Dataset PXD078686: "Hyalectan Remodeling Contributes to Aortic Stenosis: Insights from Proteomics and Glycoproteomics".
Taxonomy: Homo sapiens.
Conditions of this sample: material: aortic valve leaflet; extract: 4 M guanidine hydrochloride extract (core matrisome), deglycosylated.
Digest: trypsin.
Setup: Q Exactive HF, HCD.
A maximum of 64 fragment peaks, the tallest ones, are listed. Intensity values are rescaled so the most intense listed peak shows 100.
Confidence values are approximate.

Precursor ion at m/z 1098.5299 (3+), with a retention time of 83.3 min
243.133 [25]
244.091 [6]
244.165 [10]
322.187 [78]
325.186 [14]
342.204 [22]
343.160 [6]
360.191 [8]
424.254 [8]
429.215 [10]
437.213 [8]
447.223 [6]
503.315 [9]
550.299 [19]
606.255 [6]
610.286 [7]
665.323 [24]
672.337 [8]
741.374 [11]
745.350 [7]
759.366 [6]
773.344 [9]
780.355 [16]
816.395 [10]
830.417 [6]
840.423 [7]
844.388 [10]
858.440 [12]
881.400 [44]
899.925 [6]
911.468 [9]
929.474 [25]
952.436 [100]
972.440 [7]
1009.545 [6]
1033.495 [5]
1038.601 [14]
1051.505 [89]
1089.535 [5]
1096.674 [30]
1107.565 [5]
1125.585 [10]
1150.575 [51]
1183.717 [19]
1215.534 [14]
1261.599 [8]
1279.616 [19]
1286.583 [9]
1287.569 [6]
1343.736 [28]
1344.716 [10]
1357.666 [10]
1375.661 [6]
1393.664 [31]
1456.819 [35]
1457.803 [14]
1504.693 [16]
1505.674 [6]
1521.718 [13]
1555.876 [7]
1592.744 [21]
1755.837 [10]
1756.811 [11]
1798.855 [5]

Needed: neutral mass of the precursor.
The expression (m/z − 1.00728) × 3 evaluates to 3292.568 Da.

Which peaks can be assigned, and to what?
b2 at 243.133; int NE at 244.091; y2 at 322.187; b3 at 342.204; int NEV at 343.160; int PVY at 360.191; y3 at 437.213; int PVYS at 447.223; y4 at 550.299; int PVYSY at 610.286; y5 at 665.323; b6 at 672.337; b7 at 759.366; y6 at 780.355; b8-H2O at 840.423; b8 at 858.440; y7 at 881.400; b9-H2O at 911.468; b9 at 929.474; y8 at 952.436; y9-H2O at 1033.495; y9 at 1051.505; b11 at 1125.585; y10 at 1150.575; y11-H2O at 1261.599; y11 at 1279.616; b13-H2O at 1357.666; y12-H2O at 1375.661; y12 at 1393.664; y13-NH3 at 1504.693; y13 at 1521.718; y14 at 1592.744; y15 at 1755.837

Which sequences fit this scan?
LEVLGC(+57.02)SVAPVYSYYAQNEVVATDDLDFR
Match confidence: high
Apparently also in the isolation window: DTTPLNVLC(+57.02)SPGIQVVSVGIK (2+), giving y5 at 503.315; b7 at 741.374; y11 at 1096.674; y13 at 1343.736; y14 at 1456.819